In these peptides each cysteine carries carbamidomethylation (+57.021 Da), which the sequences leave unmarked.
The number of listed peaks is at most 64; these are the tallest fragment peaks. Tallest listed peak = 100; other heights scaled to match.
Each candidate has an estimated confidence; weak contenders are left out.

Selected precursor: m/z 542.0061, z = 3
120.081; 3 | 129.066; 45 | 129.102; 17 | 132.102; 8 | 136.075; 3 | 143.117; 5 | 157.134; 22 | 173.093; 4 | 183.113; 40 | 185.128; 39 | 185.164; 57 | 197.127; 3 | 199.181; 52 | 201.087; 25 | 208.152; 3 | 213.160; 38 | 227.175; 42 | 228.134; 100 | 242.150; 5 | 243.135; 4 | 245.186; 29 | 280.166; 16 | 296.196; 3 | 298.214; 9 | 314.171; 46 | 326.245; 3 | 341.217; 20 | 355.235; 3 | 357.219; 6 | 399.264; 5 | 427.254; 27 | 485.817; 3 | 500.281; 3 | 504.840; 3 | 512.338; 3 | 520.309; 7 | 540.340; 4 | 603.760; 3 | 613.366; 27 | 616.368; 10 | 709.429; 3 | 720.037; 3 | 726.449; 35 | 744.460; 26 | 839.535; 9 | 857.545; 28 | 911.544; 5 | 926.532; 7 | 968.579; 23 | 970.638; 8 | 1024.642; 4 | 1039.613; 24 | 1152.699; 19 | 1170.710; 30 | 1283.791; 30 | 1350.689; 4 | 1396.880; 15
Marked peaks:
- 132.10: y1 +L
- 245.19: y2 +I
- 616.37: y5 +DKQ
- 744.46: y6 +K
- 857.55: y7 +L
- 970.64: y8 +L
- 485.82: y8^2+
- 1170.71: y10 +AE
- 1283.79: y11 +L
- 1396.88: y12 +L
- 129.07: b2 +GA
- 228.13: b3 +V
- 341.22: b4 +L
- 227.18: y2-H2O
- 355.24: y3-H2O
- 726.45: y6-H2O
- 839.54: y7-H2O
- 1152.70: y10-H2O
- 157.13: internal LA-CO
- 173.09: internal AE-CO
- 185.13: internal LA
- 185.16: internal VL-CO
- 201.09: internal AE
- 213.16: internal VL
- 242.15: internal QI
- 243.14: internal EL
- 298.21: internal LLA
- 314.17: internal LAE
- 326.25: internal VLL
- 427.25: internal LLAE
- 500.28: internal KDKQ
Assignment: GAVLLAELLKDKQIL, probability 99%
Modified residues: none | Formula: C75H134N18O21 | Explained intensity: 73% | Bond coverage: 10 of 14 | Source protein: aspartate-semialdehyde dehydrogenase (asd, A0A060HJF8) | Organism: Nitrososphaera viennensis | Residues whose order the peaks leave open: G1-A2, A6-E7, D11-Q13

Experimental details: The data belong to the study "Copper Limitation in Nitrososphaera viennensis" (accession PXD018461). Species of origin: Nitrososphaera viennensis EN76. The sample: strain: EN76; material: cells; treatment: copper limitation (TETA chelator); time: 13 days; extract: TRIzol protein extract. The protease here was trypsin. Recorded on Q Exactive Plus. Multiply charged fragments may be listed at their singly charged m/z, since the data were charge-deconvoluted.